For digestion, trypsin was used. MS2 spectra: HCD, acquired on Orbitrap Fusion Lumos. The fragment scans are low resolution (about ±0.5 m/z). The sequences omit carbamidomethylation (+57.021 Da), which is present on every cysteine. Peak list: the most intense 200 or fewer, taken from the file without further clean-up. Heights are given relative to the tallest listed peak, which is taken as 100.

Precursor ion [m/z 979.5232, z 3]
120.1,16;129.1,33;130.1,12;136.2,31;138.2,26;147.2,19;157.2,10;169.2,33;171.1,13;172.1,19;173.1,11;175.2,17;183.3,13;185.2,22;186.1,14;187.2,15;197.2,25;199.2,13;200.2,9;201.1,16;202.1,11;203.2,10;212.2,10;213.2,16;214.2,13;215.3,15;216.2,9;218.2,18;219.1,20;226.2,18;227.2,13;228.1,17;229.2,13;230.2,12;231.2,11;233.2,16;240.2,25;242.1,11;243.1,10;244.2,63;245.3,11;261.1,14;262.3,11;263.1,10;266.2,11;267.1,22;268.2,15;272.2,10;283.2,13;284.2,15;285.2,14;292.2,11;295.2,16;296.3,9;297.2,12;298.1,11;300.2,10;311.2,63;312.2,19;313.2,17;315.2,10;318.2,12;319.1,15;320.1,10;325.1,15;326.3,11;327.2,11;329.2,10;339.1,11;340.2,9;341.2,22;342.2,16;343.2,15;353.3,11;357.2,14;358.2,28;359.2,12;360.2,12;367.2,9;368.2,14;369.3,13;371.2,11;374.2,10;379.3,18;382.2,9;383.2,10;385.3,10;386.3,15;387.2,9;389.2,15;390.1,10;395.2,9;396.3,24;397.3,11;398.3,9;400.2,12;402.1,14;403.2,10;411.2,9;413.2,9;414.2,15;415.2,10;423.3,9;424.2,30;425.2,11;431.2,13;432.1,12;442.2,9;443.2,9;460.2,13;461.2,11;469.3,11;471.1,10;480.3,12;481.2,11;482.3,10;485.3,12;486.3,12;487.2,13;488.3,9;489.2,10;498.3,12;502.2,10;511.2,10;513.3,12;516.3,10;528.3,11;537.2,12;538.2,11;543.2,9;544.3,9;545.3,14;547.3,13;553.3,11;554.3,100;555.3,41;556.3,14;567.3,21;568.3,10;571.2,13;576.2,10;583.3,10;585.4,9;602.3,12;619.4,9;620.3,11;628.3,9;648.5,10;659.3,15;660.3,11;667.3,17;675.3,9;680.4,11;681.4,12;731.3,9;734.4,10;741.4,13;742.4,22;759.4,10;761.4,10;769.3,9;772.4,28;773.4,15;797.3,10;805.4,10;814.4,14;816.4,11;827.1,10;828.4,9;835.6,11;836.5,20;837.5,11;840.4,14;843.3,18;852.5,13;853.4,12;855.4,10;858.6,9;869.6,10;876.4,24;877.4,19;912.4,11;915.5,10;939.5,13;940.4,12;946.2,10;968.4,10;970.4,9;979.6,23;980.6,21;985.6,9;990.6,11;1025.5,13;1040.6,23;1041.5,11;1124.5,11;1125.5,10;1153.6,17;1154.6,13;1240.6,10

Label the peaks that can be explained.
y2 at 244.2 | y3 at 358.2 | y5 at 554.3 | y8 at 852.5 | y9 at 939.5 | y10 at 1040.6 | y11 at 1153.6 | b2 at 169.2 | b3 at 240.2 | b4 at 311.2 | b5 at 424.2 | b8 at 741.4 | b10 at 968.4 | b11 at 1025.5 | y1-H2O at 129.1 | a3 at 212.2 | Imm-Y at 136.2 | b5+i at 425.2 | y5+i at 555.3 | y10+i at 1041.5 | y11+i at 1154.6

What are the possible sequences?
1) APAAIGPYVQGVDLGNM[Oxidation]IITSGQIPVNPK, 0.99

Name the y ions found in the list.
y2, y3, y5, y8, y9, y10 and y11.

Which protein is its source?
2-iminobutanoate/2-iminopropanoate deaminase (ridA, P0AF93), residues 10 to 38.

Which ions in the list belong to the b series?
b2, b3, b4, b5, b8, b10 and b11.

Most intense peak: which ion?
The annotation at m/z 554.3 is y5, which stands for the last 5 residues (PVNPK), charge 1+.